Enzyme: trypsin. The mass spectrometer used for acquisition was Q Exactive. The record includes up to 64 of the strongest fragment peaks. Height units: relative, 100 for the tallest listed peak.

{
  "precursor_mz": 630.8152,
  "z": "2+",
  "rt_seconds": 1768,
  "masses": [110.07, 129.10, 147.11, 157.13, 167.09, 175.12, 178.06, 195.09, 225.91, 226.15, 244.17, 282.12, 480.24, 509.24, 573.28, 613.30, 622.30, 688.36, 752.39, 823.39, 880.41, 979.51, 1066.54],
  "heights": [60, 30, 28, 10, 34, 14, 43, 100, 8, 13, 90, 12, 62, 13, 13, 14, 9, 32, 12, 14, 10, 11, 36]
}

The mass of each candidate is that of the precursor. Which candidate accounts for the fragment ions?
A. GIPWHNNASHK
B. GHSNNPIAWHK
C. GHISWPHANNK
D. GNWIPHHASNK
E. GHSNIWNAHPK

E.

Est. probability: 99%
Identified fragments: [(147.11, "y1"), (244.17, "y2"), (752.39, "y6"), (979.51, "y8"), (1066.54, "y9"), (195.09, "b2"), (282.12, "b3"), (509.24, "b5"), (880.41, "b8"), (129.10, "y1-H2O"), (226.15, "y2-H2O"), (167.09, "a2"), (622.30, "p-NH3^2"), (110.07, "H immonium")]